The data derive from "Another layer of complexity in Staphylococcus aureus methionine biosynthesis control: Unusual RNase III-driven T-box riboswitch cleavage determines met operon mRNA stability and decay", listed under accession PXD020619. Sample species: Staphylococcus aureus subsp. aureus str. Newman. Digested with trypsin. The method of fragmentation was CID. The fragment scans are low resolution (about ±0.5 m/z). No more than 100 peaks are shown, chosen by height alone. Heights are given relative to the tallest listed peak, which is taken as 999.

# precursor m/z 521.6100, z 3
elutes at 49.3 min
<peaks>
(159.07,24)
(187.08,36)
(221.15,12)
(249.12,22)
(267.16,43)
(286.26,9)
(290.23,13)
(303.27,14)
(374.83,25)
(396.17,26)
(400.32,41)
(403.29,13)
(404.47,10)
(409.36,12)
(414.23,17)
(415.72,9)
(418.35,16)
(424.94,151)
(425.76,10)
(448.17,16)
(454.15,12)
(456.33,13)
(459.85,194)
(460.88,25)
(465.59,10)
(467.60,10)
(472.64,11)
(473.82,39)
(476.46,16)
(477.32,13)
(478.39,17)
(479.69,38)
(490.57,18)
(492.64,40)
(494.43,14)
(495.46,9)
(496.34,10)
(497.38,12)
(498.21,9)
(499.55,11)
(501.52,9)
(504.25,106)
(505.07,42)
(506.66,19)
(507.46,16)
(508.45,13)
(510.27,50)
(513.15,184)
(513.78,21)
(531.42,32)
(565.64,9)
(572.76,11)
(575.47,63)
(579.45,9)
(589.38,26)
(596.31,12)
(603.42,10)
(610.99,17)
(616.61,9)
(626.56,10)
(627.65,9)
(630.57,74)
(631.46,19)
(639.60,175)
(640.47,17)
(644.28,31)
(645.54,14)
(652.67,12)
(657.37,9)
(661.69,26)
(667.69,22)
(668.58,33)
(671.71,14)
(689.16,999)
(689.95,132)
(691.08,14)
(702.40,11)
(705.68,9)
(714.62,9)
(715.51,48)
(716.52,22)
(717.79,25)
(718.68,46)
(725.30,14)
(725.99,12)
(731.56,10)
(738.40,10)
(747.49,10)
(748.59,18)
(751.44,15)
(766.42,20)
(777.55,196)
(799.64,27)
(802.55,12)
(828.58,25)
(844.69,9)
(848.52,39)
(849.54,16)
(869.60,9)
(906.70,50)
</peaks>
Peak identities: 575.47 y9 2+ | 639.60 y10 2+ | 689.16 y11 2+ | 459.85 y11 3+ | 187.08 b2 | 513.15 b5 | 267.16 y2-NH3 | 396.17 b4-H2O | 159.07 a2
Leading candidate: SVVQVEDNIER[+10.0083]EK[+8.0142]
Probability: 0.99
Molecular formula: C52[13C]12H109N13[15N]6O25
Precursor error: +1.0 ppm
Bond coverage: 4 of 12
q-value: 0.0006
Protein match: Protein translocase subunit SecA 1 (secA1, A6QF62)
Species: Staphylococcus aureus
Neutral mass: 1561.808 Da
Order not fixed by the main ion series: S1-V2, E6-K13